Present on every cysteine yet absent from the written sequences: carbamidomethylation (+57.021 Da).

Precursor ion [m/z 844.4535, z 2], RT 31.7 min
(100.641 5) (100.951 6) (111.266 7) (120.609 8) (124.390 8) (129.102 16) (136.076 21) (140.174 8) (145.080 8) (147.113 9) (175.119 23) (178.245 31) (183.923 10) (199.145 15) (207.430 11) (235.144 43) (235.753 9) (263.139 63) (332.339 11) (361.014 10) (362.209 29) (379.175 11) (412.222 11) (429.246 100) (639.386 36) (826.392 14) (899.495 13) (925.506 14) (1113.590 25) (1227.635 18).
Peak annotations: y1+ +K = 147.11; y4+ +PNA = 429.25; y6+ +PI = 639.39; y9+ +TGQ = 925.51; y11+ +ST = 1113.59; y12+ +N = 1227.64; b2+ +YV = 263.14; b3+ +V = 362.21; y1-H2O+ = 129.10; y4-NH3+ = 412.22; a2+ = 235.14; int. VV = 199.15; imm Y = 136.08
Proposed peptides: {"YVVVNSTTGQPIPNAK": "99%"}
PTMs: none; Monoisotopic mass: 1686.8941 Da; Explained intensity: 68%; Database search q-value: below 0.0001; Residues the ladder does not order: Y1-V2, S6-T7, T8-Q10, P11-I12, P13-A15

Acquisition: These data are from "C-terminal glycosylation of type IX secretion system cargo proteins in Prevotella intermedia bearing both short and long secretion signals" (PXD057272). Species: Prevotella intermedia ATCC 25611 = DSM 20706. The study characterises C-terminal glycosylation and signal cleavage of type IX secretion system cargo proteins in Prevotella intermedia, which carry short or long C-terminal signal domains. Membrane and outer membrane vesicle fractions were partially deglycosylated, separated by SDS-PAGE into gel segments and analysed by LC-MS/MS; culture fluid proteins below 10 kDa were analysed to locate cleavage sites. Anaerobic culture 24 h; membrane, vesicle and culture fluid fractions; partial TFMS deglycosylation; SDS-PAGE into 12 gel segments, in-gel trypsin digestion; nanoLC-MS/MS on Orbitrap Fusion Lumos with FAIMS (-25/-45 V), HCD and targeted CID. The sample: strain: ATCC 25611; medium: brain-heart infusion and tryptic soy broth with hemin, vitamin K and cysteine; time: 24 h growth. The peptides result from digestion with trypsin. Tandem mass spectra were obtained on Orbitrap Fusion Lumos.